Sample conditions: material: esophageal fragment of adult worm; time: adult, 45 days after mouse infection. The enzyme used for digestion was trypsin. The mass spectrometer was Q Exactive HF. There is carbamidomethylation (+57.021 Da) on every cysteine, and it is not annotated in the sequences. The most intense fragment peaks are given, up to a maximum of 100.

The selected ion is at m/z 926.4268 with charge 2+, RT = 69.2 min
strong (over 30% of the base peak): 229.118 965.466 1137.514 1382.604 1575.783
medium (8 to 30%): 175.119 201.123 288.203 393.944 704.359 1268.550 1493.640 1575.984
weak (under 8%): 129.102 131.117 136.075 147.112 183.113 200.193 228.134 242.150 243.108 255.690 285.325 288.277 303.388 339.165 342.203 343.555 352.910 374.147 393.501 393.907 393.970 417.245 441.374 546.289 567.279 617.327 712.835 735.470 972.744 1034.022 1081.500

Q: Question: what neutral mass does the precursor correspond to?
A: 1850.839 Da, calculated as (m/z − 1.00728) × 2.

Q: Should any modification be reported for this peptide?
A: Nope.

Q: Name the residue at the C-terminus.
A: Arginine, i.e. R.

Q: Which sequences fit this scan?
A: DLLQNMGDNFSAEEIR, 99%

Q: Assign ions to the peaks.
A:
y1	175.119
a2	201.123
b2	229.118
internal LQ	242.150
internal QN	243.108
y2	288.203
b3	342.203
internal QNM	374.147
y3	417.245
y4	546.289
b5-NH3	567.279
y5	617.327
y6	704.359
y8	965.466
y10	1137.514
y11	1268.550
y12	1382.604
y13-NH3	1493.640

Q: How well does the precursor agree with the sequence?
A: Calc. m/z 926.4307, error -4.2 ppm.

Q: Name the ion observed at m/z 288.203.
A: That peak, m/z 288.203, is y2: the last 2 residues (IR), charge 1+.